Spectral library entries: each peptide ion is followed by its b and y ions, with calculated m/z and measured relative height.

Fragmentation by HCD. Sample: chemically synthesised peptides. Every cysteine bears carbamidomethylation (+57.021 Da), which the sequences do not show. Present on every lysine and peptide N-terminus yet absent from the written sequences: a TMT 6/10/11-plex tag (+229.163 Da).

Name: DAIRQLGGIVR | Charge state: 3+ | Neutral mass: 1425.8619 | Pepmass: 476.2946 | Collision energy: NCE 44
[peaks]
175.119(1000) "y_1"
274.187(110) "y_2"
343.213(190) "b_4++"
345.197(460) "b_1"
407.243(70) "b_5++"
416.234(620) "b_2"
444.293(80) "y_4"
449.783(60) "y_8++"
463.785(20) "b_6++"
492.295(70) "b_7++"
501.314(460) "y_5"
506.325(20) "y_9++"
520.806(330) "b_8++"
529.318(210) "b_3"
541.843(160) "y_10++"
577.348(40) "b_9++"
614.398(140) "y_6"
685.419(40) "b_4"
742.457(90) "y_7"
1040.605(30) "b_8"

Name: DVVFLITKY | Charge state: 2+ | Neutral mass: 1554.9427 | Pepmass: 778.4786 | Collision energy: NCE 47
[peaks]
345.197(1000) "b_1"
444.266(630) "b_2"
539.339(110) "y_2"
543.334(600) "b_3"
640.387(120) "y_3"
690.402(480) "b_4"
753.471(60) "y_4"
803.486(140) "b_5"
866.555(20) "y_5"
916.570(20) "b_6"
1013.623(20) "y_6"

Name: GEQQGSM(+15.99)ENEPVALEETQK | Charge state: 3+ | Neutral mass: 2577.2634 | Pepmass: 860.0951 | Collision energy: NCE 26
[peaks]
376.276(690) "y_1"
488.779(71) "y_6++"
504.334(595) "y_2"
524.298(95) "y_7++"
544.293(167) "b_3"
605.382(667) "y_3"
622.358(881) "y_9++"
672.351(309) "b_4"
729.373(95) "b_5"
734.425(667) "y_4"
816.405(238) "b_6"
863.467(1000) "y_5"
963.440(167) "b_7"
976.551(595) "y_6"
1047.588(476) "y_7"
1092.483(214) "b_8"
1146.657(48) "y_8"
1206.526(95) "b_9"
1243.710(500) "y_9"
1335.568(762) "b_10"

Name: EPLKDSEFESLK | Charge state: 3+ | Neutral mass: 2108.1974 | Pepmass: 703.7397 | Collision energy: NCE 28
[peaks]
359.213(560) "b_1"
376.276(170) "y_1"
463.807(110) "b_4++"
489.360(50) "y_2"
521.321(1000) "b_5++"
564.837(70) "b_6++"
576.392(240) "y_3"
629.358(390) "b_7++"
702.892(220) "b_8++"
705.434(130) "y_4"
767.414(320) "b_9++"
770.935(60) "y_9++"
810.930(100) "b_10++"
852.503(130) "y_5"
867.472(100) "b_11++"
876.003(690) "y_11++"
1068.578(240) "y_7"
1183.604(30) "y_8"

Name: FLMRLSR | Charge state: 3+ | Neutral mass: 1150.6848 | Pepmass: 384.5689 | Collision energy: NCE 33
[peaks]
175.119(390) "y_1"
188.121(30) "y_3++"
262.151(370) "y_2"
266.172(60) "y_4++"
331.692(70) "y_5++"
375.235(770) "y_3"
377.239(930) "b_1"
388.234(270) "y_6++"
389.236(470) "b_4++"
445.778(50) "b_5++"
489.294(280) "b_6++"
490.323(1000) "b_2"
621.363(200) "b_3"
775.461(20) "y_6"

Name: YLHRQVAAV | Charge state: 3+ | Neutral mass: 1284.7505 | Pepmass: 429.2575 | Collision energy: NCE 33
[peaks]
118.086(240) "y_1"
189.123(120) "y_2"
393.234(40) "b_1"
400.242(130) "b_4++"
464.272(280) "b_5++"
506.318(60) "b_2"
513.806(520) "b_6++"
549.325(1000) "b_7++"
584.843(410) "b_8++"
643.377(30) "b_3"

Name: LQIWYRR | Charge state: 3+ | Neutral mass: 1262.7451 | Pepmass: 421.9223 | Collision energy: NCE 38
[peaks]
166.114(20) "y_2++"
175.119(740) "y_1"
247.645(40) "y_3++"
331.220(40) "y_2"
340.685(70) "y_4++"
343.254(600) "b_1"
397.227(40) "y_5++"
461.256(140) "y_6++"
471.313(1000) "b_2"
494.283(80) "y_3"
584.397(210) "b_3"
680.363(60) "y_4"
770.476(30) "b_4"
793.447(20) "y_5"
921.505(10) "y_6"
933.540(10) "b_5"

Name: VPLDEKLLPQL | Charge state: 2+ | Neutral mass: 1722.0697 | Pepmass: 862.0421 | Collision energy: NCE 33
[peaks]
260.160(30) "y_2"
329.239(1000) "b_1"
357.213(440) "y_3"
470.297(30) "y_4"
539.375(20) "b_3"
570.855(60) "b_6++"
627.397(220) "b_7++"
654.402(110) "b_4"
683.939(690) "b_8++"
697.926(20) "y_10++"
732.466(20) "b_9++"
783.445(20) "b_5"
796.495(90) "b_10++"
940.639(10) "y_6"
1069.682(40) "y_7"
1140.703(10) "b_6"
1253.787(20) "b_7"
1366.871(30) "b_8"
1394.846(50) "y_10"